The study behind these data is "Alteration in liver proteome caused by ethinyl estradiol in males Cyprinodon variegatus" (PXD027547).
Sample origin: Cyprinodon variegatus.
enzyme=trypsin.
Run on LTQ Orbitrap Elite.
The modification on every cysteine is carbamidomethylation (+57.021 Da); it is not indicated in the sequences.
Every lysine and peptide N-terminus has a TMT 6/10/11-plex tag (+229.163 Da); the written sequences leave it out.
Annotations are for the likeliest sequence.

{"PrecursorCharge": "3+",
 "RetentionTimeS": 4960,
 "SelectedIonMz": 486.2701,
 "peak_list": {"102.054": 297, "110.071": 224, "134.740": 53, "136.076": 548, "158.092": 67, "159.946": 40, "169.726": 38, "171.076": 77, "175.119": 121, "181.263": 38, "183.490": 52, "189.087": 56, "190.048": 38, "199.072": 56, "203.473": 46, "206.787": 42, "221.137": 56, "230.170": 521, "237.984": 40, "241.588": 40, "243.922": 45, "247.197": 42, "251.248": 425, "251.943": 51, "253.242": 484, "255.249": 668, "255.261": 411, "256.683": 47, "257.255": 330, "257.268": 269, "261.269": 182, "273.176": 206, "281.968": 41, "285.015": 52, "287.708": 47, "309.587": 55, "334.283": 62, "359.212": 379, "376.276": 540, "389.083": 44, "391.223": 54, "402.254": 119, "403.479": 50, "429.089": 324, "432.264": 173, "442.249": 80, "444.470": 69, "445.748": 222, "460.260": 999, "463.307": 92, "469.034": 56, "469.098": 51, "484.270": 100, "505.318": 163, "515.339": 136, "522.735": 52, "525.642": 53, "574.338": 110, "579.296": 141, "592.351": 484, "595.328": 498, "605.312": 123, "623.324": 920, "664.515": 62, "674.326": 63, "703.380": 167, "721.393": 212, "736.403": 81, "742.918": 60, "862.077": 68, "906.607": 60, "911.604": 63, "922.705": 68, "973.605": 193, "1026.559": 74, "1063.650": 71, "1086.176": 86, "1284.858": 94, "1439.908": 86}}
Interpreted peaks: 376.28 is y1 +K, 505.32 is y2 +E, 592.35 is y3 +S, 721.39 is y4 +E, 359.21 is b1 +E, 460.26 is b2 +T, 623.32 is b3 +Y, 736.40 is b4 +I, 574.34 is y3-H2O, 703.38 is y4-H2O, 442.25 is b2-H2O, 605.31 is b3-H2O, 432.26 is a2, 595.33 is a3, 102.05 is imm E, 136.08 is imm Y, 230.17 is intact tag
Proposed peptides:
- ETYIESEK, probability 0.99
Modified residues: only the fixed ones | Molecular formula: C59[13C]8H107N11[15N]2O22 | Monoisotopic mass: 1455.7863 Da | Intensity explained: 47% | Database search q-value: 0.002 | Observed mass: 1455.788 Da | Residues the ladder does not order: none